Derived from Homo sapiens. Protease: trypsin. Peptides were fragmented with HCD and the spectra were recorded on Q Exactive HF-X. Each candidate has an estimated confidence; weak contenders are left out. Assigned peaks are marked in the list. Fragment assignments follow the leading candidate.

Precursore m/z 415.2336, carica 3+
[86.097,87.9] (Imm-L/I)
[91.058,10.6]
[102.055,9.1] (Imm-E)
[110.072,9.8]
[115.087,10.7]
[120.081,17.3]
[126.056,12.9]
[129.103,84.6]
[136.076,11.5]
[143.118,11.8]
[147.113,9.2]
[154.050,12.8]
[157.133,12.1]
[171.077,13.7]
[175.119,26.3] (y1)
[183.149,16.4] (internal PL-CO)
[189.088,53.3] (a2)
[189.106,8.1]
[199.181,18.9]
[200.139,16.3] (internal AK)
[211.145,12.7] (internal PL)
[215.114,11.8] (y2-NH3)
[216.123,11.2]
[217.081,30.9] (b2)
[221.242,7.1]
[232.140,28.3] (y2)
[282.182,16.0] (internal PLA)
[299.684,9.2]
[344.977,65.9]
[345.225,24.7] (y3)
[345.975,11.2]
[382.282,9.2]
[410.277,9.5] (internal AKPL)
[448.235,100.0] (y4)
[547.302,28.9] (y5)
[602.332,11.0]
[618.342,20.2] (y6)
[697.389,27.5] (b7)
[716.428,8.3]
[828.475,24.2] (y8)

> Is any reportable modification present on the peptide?
No, there is none to report.

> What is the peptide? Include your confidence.
1. SEAKPLAVCLGR	confident